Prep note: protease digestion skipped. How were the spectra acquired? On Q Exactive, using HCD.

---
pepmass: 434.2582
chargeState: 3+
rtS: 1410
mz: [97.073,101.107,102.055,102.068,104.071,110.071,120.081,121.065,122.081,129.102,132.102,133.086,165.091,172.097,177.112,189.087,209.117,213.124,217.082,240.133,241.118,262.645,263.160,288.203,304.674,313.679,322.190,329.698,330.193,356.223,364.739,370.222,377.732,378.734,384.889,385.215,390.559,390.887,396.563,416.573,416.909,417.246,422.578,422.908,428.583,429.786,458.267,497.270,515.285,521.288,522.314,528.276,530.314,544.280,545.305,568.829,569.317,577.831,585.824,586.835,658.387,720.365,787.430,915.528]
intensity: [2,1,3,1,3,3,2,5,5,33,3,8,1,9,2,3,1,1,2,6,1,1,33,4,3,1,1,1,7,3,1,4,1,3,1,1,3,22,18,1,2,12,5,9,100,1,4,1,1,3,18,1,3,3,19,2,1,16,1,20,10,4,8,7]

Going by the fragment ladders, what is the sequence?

Precursor at m/z 434.2582 and 3+, hence neutral mass 1299.753 Da.

Beginning at water plus a proton (19.018), read the y ions from the C-terminus:
y1 132.102: +113.084 = L/I
y2 288.203: +156.101 = R
y3 417.246: +129.043 = E
y4 545.305: +128.059 = Q
y5 658.387: +113.082 = L/I
y6 787.430: +129.043 = E
y7 915.528: +128.098 = K
Last y -> MH+ (whole peptide): 385.23 = unidentified residues

From these steps alone: (385.23 Da)KELQERL. Each L may be isoleucine.

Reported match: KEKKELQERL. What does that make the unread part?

385.23 Da is KEK, whose residues add up to 385.233.
Whole peptide: calculated 1299.751 Da, measured 1299.753.

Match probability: 99%
Annotation: 101.107 a1; 102.055 imm. E; 121.065 b2-NH3(2+); 132.102 y1; 240.133 b2-H2O; 241.118 b2-NH3; 288.203 y2; 313.679 b5-NH3(2+); 322.190 b5(2+); 329.698 y5(2+); 370.222 b6-NH3(2+); 378.734 b6(2+); 385.215 y6-H2O(2+); 417.246 y3; 428.583 precursor-NH3(3+); 458.267 y7(2+); 515.285 int EKKE; 522.314 y8(2+); 528.276 y4-NH3; 545.305 y4; 577.831 y9-H2O(2+); 586.835 y9(2+); 658.387 y5; 787.430 y6; 915.528 y7